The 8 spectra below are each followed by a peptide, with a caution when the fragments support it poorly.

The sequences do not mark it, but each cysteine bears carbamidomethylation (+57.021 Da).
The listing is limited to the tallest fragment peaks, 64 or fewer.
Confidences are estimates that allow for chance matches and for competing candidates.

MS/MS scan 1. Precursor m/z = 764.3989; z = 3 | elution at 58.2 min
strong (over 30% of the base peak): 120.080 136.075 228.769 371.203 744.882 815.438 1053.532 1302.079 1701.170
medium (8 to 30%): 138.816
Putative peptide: WDAKPNDIIIFYPSLFHSK
How sure: 60%
Ion assignments: 815.44 [y7] | 1053.53 [b9] | 136.08 [immonium Y] | 371.20 [y3] | 120.08 [immonium F]

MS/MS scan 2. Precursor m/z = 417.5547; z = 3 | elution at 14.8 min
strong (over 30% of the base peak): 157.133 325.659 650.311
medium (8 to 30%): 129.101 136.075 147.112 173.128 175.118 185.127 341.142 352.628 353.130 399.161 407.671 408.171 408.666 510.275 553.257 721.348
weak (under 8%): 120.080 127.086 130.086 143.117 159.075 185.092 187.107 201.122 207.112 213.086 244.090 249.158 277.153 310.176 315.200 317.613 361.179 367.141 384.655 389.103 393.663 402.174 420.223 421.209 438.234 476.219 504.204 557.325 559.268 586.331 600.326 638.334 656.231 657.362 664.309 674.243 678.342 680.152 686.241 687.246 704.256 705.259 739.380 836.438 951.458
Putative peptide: VTVDPTQPTHR
How sure: 90%
Error: +0.6 ppm
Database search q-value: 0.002
Protein: Putative nudix hydrolase 7 (ndx-7, P91148)
Order not fixed by the main ion series: V1-T2, P8-H10
Ion assignments: 175.12 [y1] | 173.13 [a2] | 510.28 [y4] | 201.12 [b2] | 836.44 [y7] | 951.46 [y8] | 638.33 [y5] | 739.38 [y6]

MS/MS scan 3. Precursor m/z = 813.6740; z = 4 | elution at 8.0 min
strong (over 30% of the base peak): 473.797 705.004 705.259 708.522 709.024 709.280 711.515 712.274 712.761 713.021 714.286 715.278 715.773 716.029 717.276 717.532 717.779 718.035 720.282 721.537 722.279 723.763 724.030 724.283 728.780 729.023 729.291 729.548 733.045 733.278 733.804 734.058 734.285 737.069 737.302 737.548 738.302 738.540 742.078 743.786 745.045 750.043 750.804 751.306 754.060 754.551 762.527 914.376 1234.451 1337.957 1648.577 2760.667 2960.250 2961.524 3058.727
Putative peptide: none found

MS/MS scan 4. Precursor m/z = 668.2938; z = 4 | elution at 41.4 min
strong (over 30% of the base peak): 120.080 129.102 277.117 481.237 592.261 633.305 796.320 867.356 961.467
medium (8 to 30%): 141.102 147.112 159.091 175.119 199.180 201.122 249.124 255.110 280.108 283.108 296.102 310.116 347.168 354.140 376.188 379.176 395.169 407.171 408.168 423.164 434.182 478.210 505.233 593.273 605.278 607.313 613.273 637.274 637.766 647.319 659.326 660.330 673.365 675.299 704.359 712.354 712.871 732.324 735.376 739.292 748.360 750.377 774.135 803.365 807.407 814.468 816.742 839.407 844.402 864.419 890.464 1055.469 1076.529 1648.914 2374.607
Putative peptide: no confident match

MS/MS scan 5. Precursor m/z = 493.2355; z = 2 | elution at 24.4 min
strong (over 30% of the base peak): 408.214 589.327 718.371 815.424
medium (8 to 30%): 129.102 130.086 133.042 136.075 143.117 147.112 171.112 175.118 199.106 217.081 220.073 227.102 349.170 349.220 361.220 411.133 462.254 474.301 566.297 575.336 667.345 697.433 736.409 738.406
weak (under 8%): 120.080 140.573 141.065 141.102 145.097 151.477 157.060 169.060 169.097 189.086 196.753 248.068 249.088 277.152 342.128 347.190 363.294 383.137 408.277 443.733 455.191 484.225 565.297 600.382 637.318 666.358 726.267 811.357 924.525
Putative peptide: CSYLISDK
How sure: 90%
Error: -2.2 ppm
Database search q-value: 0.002
Protein: Uncharacterized protein (mus-101, A0ACB1N2Z6)
Order not fixed by the main ion series: C1-S2, S6-D7
Ion assignments: 129.10 [y1-H2O] | 147.11 [y1] | 130.09 [y1-NH3] | 136.08 [immonium Y] | 462.25 [y4] | 738.41 [y6] | 349.17 [y3] | 133.04 [a1] | 220.07 [a2] | 575.34 [y5] | 411.13 [b3] | 383.14 [a3] | 248.07 [b2] | 484.23 [parent-H2O++]

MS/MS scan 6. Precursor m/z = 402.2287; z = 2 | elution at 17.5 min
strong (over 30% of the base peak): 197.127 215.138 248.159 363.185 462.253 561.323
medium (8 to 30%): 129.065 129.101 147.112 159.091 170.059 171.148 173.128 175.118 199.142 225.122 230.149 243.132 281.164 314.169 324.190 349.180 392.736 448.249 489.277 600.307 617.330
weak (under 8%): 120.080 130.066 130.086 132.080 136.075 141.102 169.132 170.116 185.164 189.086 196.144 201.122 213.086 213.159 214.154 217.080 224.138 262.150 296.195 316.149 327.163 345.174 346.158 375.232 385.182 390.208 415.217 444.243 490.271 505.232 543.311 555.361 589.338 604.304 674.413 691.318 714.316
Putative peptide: EIVVDTK
How sure: 95%
Error: -1.0 ppm
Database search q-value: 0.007
Order not fixed by the main ion series: E1-I2
Ion assignments: 561.32 [y5] | 248.16 [y2] | 462.25 [y4] | 215.14 [a2] | 363.19 [y3] | 129.10 [y1-H2O] | 147.11 [y1] | 171.15 [int. VV-CO] | 281.16 [y5++] | 243.13 [b2] | 324.19 [b3-H2O] | 230.15 [y2-H2O] | 225.12 [b2-H2O] | 199.14 [int. VV] | 314.17 [int. VVD] | 345.17 [y3-H2O] | 444.24 [y4-H2O] | 130.09 [y1-NH3] | 185.16 [int. IV-CO] | 543.31 [y5-H2O] | 217.08 [int. DT] | 415.22 [int. VVDT] | 189.09 [int. DT-CO] | 213.16 [int. IV] | 316.15 [int. VDT] | 346.16 [y3-NH3]

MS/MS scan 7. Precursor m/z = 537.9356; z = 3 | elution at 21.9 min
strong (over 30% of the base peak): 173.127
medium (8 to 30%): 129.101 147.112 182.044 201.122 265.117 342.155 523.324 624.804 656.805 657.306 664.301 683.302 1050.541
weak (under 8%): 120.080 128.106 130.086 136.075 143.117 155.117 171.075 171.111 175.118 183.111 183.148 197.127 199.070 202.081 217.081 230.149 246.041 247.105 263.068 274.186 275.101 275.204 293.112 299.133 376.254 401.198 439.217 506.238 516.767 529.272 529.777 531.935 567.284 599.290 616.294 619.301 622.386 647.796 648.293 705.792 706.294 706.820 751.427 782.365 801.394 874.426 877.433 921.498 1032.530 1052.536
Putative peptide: [Gln->pyro-Glu]-QLTNQDKPHTSFGR
How sure: 45%
Ion assignments: 120.08 [immonium F] | 175.12 [y1] | 801.39 [y7] | 567.28 [y5] | 197.13 [a2] | 401.20 [y7++]

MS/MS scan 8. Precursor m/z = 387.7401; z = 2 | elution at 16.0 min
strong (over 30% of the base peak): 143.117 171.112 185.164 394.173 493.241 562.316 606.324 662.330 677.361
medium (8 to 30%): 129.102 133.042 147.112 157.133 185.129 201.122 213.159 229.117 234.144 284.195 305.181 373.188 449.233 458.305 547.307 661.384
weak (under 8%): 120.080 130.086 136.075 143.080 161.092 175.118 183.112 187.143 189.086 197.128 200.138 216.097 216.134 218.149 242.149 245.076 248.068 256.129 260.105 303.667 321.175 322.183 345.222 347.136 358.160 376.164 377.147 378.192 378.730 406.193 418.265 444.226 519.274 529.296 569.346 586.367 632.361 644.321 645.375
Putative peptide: IVIAGSSK
How sure: 98%
Error: +1.2 ppm
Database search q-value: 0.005
Protein: Chromatin target of PRMT1 protein C-terminal domain-containing protein (CELE_Y92H12BR.2, Q9BPN9)
Order not fixed by the main ion series: none
Ion assignments: 185.16 [a2] | 562.32 [y6] | 234.14 [y2] | 129.10 [y1-H2O] | 213.16 [b2] | 147.11 [y1] | 449.23 [y5] | 661.38 [y7] | 284.20 [int. VIA] | 130.09 [y1-NH3] | 378.19 [y4] | 216.13 [y2-H2O] | 321.18 [y3] | 378.73 [parent-H2O++] | 216.10 [int. AGS] | 242.15 [int. IAG]

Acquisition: Species sampled: Caenorhabditis elegans. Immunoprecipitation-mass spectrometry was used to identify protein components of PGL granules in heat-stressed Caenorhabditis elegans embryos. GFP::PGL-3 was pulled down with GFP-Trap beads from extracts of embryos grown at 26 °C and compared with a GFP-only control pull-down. Recorded for this sample: material: embryos; treatment: heat stress (26 °C); extract: GFP-Trap immunoprecipitation. The proteins underwent trypsin digestion. Instrument used: Orbitrap Exploris 480. Fragmentation used: HCD.